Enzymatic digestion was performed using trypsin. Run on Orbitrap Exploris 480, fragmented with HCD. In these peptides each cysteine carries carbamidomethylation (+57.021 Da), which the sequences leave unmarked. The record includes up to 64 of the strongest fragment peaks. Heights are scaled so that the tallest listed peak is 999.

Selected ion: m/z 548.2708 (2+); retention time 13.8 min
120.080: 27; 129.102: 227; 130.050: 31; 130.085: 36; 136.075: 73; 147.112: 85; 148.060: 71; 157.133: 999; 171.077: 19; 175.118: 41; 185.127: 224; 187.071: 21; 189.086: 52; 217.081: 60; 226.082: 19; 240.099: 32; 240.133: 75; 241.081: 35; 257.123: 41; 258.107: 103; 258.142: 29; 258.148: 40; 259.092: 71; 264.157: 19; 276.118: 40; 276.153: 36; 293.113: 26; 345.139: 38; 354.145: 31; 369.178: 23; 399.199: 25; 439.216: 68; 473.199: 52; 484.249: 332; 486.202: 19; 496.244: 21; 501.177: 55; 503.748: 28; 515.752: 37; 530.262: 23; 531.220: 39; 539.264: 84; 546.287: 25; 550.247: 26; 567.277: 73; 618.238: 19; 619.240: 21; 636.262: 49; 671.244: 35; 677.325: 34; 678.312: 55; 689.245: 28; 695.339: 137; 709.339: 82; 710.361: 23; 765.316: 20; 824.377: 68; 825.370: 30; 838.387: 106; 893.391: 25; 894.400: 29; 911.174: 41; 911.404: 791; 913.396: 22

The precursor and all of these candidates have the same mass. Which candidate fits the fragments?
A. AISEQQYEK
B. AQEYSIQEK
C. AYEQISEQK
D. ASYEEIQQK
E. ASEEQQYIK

AISEQQYEK, choice A. Count of matched b and y ions: 8 for A, 2 for B, 1 for C, 1 for D and 1 for E.

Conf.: near certain
What each peak is:
147.112 y1
276.153 y2
439.216 y3
567.277 y4
695.339 y5
824.377 y6
911.404 y7
185.127 b2
129.102 y1-H2O
130.085 y1-NH3
258.142 y2-H2O
550.247 y4-NH3
677.325 y5-H2O
678.312 y5-NH3
893.391 y7-H2O
503.748 y8-H2O 2+
157.133 a2
539.264 parent-H2O 2+
189.086 SE-CO internal
217.081 SE internal
257.123 QQ internal
258.107 EQ internal
293.113 YE internal
345.139 SEQ internal
473.199 SEQQ internal
136.075 immonium Y